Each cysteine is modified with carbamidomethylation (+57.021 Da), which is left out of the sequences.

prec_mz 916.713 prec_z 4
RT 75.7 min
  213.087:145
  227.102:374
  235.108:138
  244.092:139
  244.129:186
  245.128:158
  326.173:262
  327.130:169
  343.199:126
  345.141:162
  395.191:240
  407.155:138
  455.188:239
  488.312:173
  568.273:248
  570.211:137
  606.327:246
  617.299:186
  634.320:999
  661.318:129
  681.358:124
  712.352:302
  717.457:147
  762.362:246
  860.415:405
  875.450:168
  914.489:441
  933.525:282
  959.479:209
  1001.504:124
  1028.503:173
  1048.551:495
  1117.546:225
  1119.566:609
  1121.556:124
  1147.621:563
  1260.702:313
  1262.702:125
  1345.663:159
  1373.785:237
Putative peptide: KDQYVPEVSALDFTQDPDGGQLLVDSETKDLLK
Est. probability: 0.90
PTMs: none
Formula: C161H255N39O58
Cleavages seen: 14 of 32
Measured neutral mass: 3662.823 Da
Residues whose order the peaks leave open: K1-D2, Q3-V5, P6-E7, S9-A10, L11-D12, F13-D16, P17-Q21, S26-E27, T28-K29, D30-K33
Ions assigned:
634.32,b5
1147.62,y10
1048.55,y9
914.49,y17^2+
860.42,b7
227.10,b2-NH3
1260.70,y11
933.53,y8
326.17,VPE internal
568.27,PDGGQL internal
606.33,a5
455.19,PDGGQ internal
1373.79,y12
1117.55,b10
959.48,b8
617.30,b5-NH3
244.13,b2
1028.50,b9-H2O
488.31,y4
327.13,PDGG internal
345.14,TQD internal
1345.66,b12
717.46,y6
213.09,DP internal
244.09,DQ internal
407.16,DQY internal

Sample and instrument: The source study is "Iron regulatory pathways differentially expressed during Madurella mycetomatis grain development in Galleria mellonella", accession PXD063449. Organism: Madurella mycetomatis. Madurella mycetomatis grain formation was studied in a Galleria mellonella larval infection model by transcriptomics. Mycelia grown 7 days in iron-deplete medium, ground in liquid nitrogen, SDS lysis, FASP tryptic digest; 250 ng peptides on Dionex RSLCnano with Q Exactive, 2 h 13 min gradient, Top15 DDA; Proteome Discoverer search. Experimental condition: strain: MM55; material: mycelia; treatment: iron limitation; time: 7 days; medium: iron-deplete yeast nitrogen base with glucose and glutamine, pH 6.5; extract: SDS lysate, FASP tryptic digest. Proteins were digested with trypsin. Run on Q Exactive, fragmented with HCD.